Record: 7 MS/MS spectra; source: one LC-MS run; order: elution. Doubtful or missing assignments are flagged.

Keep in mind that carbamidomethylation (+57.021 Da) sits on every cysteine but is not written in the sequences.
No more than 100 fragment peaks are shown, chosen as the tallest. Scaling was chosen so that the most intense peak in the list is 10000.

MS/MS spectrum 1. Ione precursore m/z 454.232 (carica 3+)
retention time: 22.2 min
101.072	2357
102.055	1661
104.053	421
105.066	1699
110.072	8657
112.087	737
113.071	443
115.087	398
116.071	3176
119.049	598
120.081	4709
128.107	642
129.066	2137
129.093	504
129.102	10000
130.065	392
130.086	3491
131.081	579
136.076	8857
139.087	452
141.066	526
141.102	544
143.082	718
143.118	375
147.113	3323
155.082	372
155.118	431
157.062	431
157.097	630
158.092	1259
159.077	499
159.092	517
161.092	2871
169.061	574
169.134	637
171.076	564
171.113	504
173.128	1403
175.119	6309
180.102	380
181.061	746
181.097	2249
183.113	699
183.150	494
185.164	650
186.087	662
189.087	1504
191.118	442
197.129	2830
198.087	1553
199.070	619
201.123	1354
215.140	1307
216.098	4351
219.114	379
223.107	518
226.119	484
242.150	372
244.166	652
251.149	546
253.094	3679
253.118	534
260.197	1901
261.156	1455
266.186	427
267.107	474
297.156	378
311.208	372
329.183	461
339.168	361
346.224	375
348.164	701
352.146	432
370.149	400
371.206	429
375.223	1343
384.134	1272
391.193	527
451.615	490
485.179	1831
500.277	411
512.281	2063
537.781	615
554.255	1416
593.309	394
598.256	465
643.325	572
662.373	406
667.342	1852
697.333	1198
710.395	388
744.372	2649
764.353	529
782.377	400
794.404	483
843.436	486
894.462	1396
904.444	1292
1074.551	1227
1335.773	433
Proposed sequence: TSSQ[Deamidated]LVTMHDLK (0.95)
Elemental formula: C57H97N15O21S | Cleavages seen: 8 of 11 | Organism: Homo sapiens | Neutral mass: 1359.674 Da | Residues the ladder does not order: T1-S2, S3-L5
Peaks accounted for: 104.05: imm M; 110.07: imm H; 129.10: y1-H2O; 130.09: y1-NH3; 147.11: y1; 161.09: a2; 171.08: b2-H2O; 189.09: b2; 260.20: y2; 375.22: y3; 384.13: MHD internal; 485.18: TMHD internal; 512.28: y4; 643.33: y5; 744.37: y6; 843.44: y7

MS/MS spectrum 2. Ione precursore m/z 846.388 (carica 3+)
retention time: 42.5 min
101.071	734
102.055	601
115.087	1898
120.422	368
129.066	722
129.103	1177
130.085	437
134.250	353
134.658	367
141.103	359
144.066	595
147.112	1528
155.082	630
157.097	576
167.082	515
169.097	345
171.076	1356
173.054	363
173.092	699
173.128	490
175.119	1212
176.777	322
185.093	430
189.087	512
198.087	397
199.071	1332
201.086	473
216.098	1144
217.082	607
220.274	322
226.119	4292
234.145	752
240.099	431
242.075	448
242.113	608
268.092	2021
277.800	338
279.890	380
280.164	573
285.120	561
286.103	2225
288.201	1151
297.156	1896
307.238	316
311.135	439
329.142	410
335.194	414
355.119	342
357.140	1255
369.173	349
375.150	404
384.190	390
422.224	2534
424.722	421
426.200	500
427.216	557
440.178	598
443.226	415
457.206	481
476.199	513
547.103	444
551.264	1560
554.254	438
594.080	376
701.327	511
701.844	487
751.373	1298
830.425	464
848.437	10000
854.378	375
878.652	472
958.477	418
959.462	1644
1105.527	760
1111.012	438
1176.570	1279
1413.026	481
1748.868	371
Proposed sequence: DTSATSQSVN[Deamidated]GSPQAEQPSLESTSK (0.60) / DTSATSQSVNGSPQ[Deamidated]AEQPSLESTSK (0.35) / DTSATSQ[Deamidated]SVNGSPQAEQPSLESTSK (0.05)
Localization is not certain.
Organism: Homo sapiens | Neutral mass: 2536.142 Da
Peaks accounted for, taking the likeliest candidate: 101.07: imm Q; 102.06: imm E; 129.10: y1-H2O; 130.09: y1-NH3; 147.11: y1; 155.08: AT-H2O internal; 157.10: SP-CO internal; 167.08: SP-H2O internal; 173.05: N[Deamidated]G internal; 173.09: AT internal; 185.09: SP internal; 189.09: a2; 198.09: SQ-H2O internal; 199.07: b2-H2O; 201.09: AE internal; 216.10: SQ internal; 217.08: b2; 226.12: PQ internal; 234.15: y2; 242.11: GSP internal; 286.10: b3-H2O; 297.16: PQA internal; 335.19: y3; 357.14: b4-H2O; 375.15: b4; 384.19: SPQA internal; 422.22: y4; 424.72: y8++; 426.20: PQAE internal; 427.22: PSLE internal; 457.21: QAEQ internal; 476.20: b5; 551.26: y5; 554.25: PQAEQ internal; 751.37: y7; 830.43: y8-H2O; 848.44: y8; 958.48: y9-H2O; 959.46: y9-NH3; 1105.53: y10; 1176.57: y11

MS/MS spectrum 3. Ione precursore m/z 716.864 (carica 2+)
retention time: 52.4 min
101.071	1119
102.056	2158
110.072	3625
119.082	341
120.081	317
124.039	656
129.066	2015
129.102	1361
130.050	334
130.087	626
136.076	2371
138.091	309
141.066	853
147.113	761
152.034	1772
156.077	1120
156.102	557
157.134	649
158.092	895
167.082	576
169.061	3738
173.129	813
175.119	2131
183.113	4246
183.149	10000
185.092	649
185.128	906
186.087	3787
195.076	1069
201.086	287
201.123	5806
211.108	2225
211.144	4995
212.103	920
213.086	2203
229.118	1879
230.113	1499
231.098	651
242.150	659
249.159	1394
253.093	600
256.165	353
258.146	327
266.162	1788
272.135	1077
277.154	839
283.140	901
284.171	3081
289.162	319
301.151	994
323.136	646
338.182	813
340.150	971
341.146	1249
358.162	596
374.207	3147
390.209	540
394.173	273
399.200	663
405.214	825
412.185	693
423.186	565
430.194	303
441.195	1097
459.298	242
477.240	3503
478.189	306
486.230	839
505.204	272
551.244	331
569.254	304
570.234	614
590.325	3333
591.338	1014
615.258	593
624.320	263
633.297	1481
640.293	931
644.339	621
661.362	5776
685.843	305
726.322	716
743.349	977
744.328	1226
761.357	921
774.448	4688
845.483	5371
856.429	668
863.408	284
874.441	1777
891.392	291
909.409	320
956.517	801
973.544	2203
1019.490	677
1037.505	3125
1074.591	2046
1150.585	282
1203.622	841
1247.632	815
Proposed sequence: EVETQALALSTNR via the M+1 peak (0.90)
Elemental formula: C59H102N18O23 | Cleavages seen: 11 of 12 | Organism: Homo sapiens | Neutral mass: 1431.713 Da (M+1 peak) | Residues the ladder does not order: E1-V2
Peaks accounted for: 101.07: imm Q; 102.06: a1; 158.09: y1-NH3; 175.12: y1; 201.12: a2; 211.11: b2-H2O; 229.12: b2; 256.17: ALA internal; 272.14: y2-NH3; 283.14: TQA-H2O internal; 289.16: y2; 301.15: TQA internal; 340.15: b3-H2O; 358.16: b3; 390.21: y3; 430.19: ETQA internal; 441.20: b4-H2O; 477.24: y4; 569.25: b5-H2O; 570.23: b5-NH3; 590.33: y5; 640.29: b6-H2O; 644.34: y6-NH3; 661.36: y6; 774.45: y7; 845.48: y8; 956.52: y9-NH3; 973.54: y9; 1074.59: y10; 1203.62: y11

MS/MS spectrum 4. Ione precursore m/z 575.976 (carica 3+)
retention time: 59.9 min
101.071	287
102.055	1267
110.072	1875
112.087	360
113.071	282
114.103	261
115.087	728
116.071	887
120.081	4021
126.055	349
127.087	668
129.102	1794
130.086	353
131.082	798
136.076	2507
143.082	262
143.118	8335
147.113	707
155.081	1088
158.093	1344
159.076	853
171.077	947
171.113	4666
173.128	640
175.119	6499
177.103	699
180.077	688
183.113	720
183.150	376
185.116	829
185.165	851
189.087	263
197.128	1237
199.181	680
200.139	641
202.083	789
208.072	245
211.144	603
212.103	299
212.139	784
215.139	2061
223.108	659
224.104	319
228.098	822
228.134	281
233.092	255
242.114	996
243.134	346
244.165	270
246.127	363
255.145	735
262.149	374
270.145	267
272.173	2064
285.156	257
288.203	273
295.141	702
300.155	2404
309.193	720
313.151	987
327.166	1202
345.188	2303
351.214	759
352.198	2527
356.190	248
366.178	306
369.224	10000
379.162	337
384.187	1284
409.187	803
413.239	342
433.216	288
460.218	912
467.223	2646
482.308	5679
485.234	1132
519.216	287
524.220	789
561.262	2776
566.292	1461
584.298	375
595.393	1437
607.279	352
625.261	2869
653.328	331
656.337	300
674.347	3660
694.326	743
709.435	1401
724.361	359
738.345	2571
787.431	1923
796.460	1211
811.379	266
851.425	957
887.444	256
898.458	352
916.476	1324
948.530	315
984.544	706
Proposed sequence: PGSAATVSASTSNIIPPR (0.99)
Elemental formula: C73H124N22O26 | Cleavages seen: 14 of 17 | Organism: Homo sapiens | Neutral mass: 1724.906 Da | Residues the ladder does not order: P1-G2, S8-A9, S10-T11
Peaks accounted for: 112.09: imm R-NH3; 127.09: a2; 155.08: b2; 158.09: y1-NH3; 175.12: y1; 185.12: y3++; 224.10: b3-H2O; 242.11: b3; 255.15: y2-NH3; 272.17: y2; 285.16: a4; 295.14: b4-H2O; 313.15: b4; 351.21: y3-H2O; 352.20: y3-NH3; 356.19: a5; 366.18: b5-H2O; 369.22: y3; 384.19: b5; 467.22: b6-H2O; 482.31: y4; 485.23: b6; 566.29: b7-H2O; 584.30: b7; 595.39: y5; 653.33: b8-H2O; 709.44: y6; 724.36: b9-H2O; 796.46: y7; 984.54: y9

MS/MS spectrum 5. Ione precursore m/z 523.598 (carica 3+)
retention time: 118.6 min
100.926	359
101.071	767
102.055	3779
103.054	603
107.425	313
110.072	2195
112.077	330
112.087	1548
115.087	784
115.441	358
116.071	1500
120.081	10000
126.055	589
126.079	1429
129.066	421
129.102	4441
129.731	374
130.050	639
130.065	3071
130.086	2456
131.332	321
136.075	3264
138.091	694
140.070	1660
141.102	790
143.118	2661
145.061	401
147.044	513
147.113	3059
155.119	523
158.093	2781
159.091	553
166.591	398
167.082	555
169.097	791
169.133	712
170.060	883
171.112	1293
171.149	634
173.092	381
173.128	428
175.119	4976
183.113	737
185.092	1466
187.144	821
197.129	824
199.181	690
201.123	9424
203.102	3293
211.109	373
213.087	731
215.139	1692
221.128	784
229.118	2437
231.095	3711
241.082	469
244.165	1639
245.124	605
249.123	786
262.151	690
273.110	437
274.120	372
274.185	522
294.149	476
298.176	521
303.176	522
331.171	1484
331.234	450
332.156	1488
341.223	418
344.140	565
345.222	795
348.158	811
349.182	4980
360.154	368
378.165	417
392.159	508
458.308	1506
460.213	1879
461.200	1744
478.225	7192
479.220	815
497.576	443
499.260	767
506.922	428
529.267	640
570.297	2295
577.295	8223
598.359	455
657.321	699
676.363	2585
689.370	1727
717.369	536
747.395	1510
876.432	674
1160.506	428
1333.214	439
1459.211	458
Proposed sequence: TEFTLTEAVVESSR (0.99)
Elemental formula: C67H109N17O26 | Cleavages seen: 11 of 13 | Organism: Homo sapiens | Neutral mass: 1567.772 Da | Residues the ladder does not order: T1-E2, L5-T6
Peaks accounted for: 102.06: imm E; 112.09: imm R-NH3; 120.08: imm F; 143.12: AV-CO internal; 158.09: y1-NH3; 171.11: AV internal; 175.12: y1; 187.14: TL-CO internal; 197.13: TL-H2O internal; 201.12: VE-CO internal; 203.10: a2; 211.11: VE-H2O internal; 213.09: b2-H2O; 215.14: TL internal; 221.13: FT-CO internal; 229.12: VE internal; 231.10: b2; 245.12: y2-NH3; 249.12: FT internal; 262.15: y2; 331.17: y3-H2O; 332.16: y3-NH3; 349.18: y3; 360.15: b3-H2O; 378.17: b3; 460.21: y4-H2O; 461.20: b4-H2O; 478.23: y4; 479.22: b4; 577.30: y5; 676.36: y6; 747.40: y7; 876.43: y8

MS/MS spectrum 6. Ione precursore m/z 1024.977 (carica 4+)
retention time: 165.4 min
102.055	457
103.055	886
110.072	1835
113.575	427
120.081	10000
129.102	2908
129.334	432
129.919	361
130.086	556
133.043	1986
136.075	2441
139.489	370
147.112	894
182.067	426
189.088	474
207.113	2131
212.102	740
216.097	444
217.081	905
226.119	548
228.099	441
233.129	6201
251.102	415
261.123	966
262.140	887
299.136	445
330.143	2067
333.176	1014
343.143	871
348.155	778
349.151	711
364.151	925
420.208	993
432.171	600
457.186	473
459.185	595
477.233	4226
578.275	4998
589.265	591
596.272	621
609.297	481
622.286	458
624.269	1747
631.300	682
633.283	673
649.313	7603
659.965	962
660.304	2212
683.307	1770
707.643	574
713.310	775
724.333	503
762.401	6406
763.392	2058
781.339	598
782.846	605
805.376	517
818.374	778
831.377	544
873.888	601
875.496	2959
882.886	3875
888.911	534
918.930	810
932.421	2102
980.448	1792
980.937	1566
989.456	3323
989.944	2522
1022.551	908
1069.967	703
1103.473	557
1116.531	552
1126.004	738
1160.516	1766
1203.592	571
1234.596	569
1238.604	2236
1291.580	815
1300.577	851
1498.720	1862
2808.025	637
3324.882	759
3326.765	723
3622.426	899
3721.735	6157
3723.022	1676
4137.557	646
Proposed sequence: SN[Deamidated]NTSKPSHSVDAHTAEVNCLSFNPYSEFILATGSADK (0.70) / SNN[Deamidated]TSKPSHSVDAHTAEVNCLSFNPYSEFILATGSADK (0.25)
Localization is not certain.
Organism: Homo sapiens | Neutral mass: 4095.879 Da
Peaks accounted for, taking the likeliest candidate: 102.06: imm E; 110.07: imm H; 120.08: imm F; 129.10: y1-H2O; 130.09: y1-NH3; 133.04: imm C(cam); 136.08: imm Y; 147.11: y1; 189.09: TS internal; 212.10: NP internal; 216.10: NT internal; 217.08: SE internal; 233.13: PY-CO internal; 251.10: YS internal; 261.12: PY internal; 262.14: y2; 330.14: PYS-H2O internal; 333.18: y3; 348.16: PYS internal; 349.15: SFN internal; 364.15: SEF internal; 420.21: y4; 477.23: y5; 578.28: y6; 624.27: PYSEF internal; 631.30: y7-H2O; 633.28: b6; 649.31: y7; 659.97: b19+++; 660.30: b19+++ iso1; 713.31: b20+++; 762.40: y8; 782.85: b15++; 818.37: b16++; 873.89: b17-H2O++; 875.50: y9; 882.89: b17++; 932.42: b18++; 980.45: b19-H2O++; 980.94: b19-NH3++; 989.46: b19++; 1022.55: y10; 1126.00: b21++; 1160.52: b22-H2O++; 1238.60: y12; 1291.58: b24-NH3++; 1498.72: y14

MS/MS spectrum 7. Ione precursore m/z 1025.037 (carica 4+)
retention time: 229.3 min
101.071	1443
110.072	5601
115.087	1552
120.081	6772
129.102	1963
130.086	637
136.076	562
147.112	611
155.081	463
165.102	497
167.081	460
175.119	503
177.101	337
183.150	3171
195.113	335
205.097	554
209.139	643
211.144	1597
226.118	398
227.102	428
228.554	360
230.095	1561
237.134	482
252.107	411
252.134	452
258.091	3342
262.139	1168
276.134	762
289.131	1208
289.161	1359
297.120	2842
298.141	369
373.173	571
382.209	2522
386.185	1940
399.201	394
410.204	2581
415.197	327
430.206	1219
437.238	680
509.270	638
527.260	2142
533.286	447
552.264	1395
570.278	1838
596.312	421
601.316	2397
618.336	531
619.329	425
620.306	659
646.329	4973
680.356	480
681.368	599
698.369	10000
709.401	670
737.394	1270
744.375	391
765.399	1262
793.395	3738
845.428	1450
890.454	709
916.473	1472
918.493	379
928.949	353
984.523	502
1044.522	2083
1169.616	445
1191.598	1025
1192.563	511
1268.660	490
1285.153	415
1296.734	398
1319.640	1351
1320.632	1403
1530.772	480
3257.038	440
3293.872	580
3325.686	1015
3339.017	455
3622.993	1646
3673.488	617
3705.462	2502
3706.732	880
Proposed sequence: [Gln->pyro-Glu]-QANLVHFPPGFQPIPCKPLFFDLALNHVAFPPLEDK (0.90)
Elemental formula: C197H286N46O48S | Cleavages seen: 16 of 35 | Organism: Homo sapiens | Neutral mass: 4096.119 Da | Residues the ladder does not order: Q1-N3, P9-G10, P13-I14, P15-V28, P32-E34
Peaks accounted for: 101.07: imm Q; 110.07: imm H; 120.08: imm F; 129.10: y1-H2O; 130.09: y1-NH3; 147.11: y1; 155.08: a2; 177.10: GF-CO internal; 183.15: PI-CO internal; 195.11: PP internal; 205.10: GF internal; 209.14: VH-CO internal; 211.14: PI internal; 226.12: QP internal; 230.10: PC-CO internal; 237.13: VH internal; 252.11: NH internal; 252.13: PPG internal; 258.09: PC internal; 262.14: y2; 276.13: FQ internal; 289.13: CK internal; 297.12: b3; 373.17: y3-H2O; 382.21: a4; 386.19: PCK internal; 399.20: FPPG internal; 410.20: b4; 430.21: PGFQ internal; 437.24: PPLE internal; 509.27: b5; 527.26: PPGFQ internal; 552.26: PPLED internal; 601.32: y5; 618.34: a6; 620.31: PLFFD internal; 646.33: b6; 680.36: y6-H2O; 681.37: y12-H2O++; 698.37: y6; 765.40: b14++; 793.40: b7; 845.43: y7; 890.45: b8; 916.47: y8; 1044.52: b10; 1191.60: b11; 1319.64: b12

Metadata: The specimen is from Homo sapiens. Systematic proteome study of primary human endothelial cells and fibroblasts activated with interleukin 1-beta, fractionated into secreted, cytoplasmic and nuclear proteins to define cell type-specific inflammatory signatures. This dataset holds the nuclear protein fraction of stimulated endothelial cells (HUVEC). Sample details: strain: HUVEC (primary human umbilical vein endothelial cells); material: endothelial cells; treatment: interleukin 1-beta; extract: nuclear protein fraction; method: label-free DDA, Q Exactive. Proteolysis was carried out with trypsin. The fragmentation method was HCD.